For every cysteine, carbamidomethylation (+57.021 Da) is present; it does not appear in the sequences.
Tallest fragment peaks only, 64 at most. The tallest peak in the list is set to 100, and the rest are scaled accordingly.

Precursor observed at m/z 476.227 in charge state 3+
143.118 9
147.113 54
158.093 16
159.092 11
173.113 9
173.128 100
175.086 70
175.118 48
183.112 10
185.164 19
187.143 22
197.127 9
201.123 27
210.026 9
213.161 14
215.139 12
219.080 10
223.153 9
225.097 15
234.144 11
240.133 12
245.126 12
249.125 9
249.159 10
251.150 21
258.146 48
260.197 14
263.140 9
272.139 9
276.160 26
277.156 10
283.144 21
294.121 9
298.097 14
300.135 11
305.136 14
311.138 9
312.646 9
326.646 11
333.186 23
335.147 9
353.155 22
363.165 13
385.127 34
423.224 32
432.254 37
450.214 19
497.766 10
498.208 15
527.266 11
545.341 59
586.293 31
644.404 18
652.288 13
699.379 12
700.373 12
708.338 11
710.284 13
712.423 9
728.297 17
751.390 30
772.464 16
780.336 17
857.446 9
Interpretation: SCHLTELYFEK [0.99]
Chemical formula: C64H95N15O20S
Monoisotopic mass: 1425.6599 Da
Bond coverage: 8 of 10
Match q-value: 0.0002
Taxon: Homo sapiens
Observed mass: 1425.659 Da
Cleavage: one end was not made by the enzyme
Order taken from the database: S1-H3
Explained peaks: y1+ at 147.113 | y2-H2O+ at 258.146 | y2+ at 276.160 | b5++ at 300.135 | b3+ at 385.127 | y3+ at 423.224 | b4+ at 498.208 | y4+ at 586.293 | y5+ at 699.379 | b6-H2O+ at 710.284 | b6+ at 728.297

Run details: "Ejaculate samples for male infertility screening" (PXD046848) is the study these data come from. Species of origin: Homo sapiens. The sample: material: whole ejaculate; clinical group: healthy normozoospermic fertile. The sample was digested using trypsin. The instrument used was Q Exactive HF.